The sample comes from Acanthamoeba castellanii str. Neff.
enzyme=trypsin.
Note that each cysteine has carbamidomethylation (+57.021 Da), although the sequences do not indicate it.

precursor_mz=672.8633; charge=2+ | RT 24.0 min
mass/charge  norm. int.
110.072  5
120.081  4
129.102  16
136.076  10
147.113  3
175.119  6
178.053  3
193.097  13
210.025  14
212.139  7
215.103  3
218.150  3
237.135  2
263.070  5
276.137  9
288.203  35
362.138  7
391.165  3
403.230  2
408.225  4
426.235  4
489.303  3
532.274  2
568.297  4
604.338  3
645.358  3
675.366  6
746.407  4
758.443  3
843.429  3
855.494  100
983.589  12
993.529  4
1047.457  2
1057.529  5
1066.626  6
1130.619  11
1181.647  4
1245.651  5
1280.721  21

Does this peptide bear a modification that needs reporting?
Modified: yes (oxidation on M3).

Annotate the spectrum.
175.12,y1
288.20,y2
403.23,y3
532.27,y4
645.36,y5
758.44,y6
855.49,y7
983.59,y8
1130.62,y9
1245.65,y10
215.10,b2
362.14,b3
1057.53,b9
1066.63,y9-CH4SO
1181.65,y10-CH4SO
426.24,b4-CH4SO
993.53,b9-CH4SO
263.07,int DM[+15.9949]
276.14,int M[+15.9949]K
391.17,int DM[+15.9949]K
568.30,int PLLED

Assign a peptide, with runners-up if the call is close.
VDM[+15.9949]KPLLEDIR (very strong, 99%)

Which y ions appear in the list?
y1, y2, y3, y4, y5, y6, y7, y8, y9 and y10.

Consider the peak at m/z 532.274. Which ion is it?
The signal at m/z 532.274 corresponds to y4, namely the last 4 residues (EDIR), charge 1+.

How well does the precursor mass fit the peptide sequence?
The theoretical value, m/z 672.8632, yields a relative error of +0.1 ppm.

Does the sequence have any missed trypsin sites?
No missed cleavages.